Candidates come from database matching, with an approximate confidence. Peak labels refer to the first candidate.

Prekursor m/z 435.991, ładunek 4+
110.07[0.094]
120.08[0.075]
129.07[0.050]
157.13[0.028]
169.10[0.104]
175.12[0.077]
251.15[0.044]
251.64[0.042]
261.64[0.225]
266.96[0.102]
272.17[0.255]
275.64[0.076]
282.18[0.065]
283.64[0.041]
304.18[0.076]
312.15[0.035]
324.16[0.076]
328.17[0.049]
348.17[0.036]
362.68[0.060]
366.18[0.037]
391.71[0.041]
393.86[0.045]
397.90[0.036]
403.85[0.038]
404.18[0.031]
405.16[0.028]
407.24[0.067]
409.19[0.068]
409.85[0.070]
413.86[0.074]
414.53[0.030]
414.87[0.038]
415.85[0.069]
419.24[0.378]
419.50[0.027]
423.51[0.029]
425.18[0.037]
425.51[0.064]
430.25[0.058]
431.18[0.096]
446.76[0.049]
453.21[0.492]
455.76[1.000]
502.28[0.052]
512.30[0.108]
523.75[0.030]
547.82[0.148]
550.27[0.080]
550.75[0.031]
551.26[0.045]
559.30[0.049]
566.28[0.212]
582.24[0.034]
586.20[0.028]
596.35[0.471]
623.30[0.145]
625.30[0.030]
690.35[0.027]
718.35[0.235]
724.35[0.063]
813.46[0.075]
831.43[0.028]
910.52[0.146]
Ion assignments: 110.07 -> immonium H | 169.10 -> int PA | 251.15 -> b2+ | 275.64 -> b5++ | 282.18 -> int PAI | 304.18 -> y8+++ | 324.16 -> b6++ | 348.17 -> b3-H2O+ | 366.18 -> b3+ | 397.90 -> y11+++ | 407.24 -> y7++ | 430.25 -> y12+++ | 446.76 -> y8-H2O++ | 453.21 -> b4+ | 455.76 -> y8++ | 512.30 -> y9++ | 547.82 -> y10++ | 550.27 -> b5+ | 596.35 -> y11++ | 718.35 -> b7+ | 813.46 -> y7+ | 910.52 -> y8+
Candidate: HLDSPPAIPPRQPTSK
Estimated confidence: near certain
Chemical formula: C77H125N23O23
Monoisotopic mass: 1739.9319 Da
Backbone bonds with an ion: 8 of 15
Source protein: Son of sevenless homolog 1 (SOS1, Q07889)
Protein's organism: Homo sapiens
Precursor neutral mass: 1739.935 Da

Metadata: Source organism: Homo sapiens. Peptides were produced with trypsin as the protease. The fragmentation method was HCD.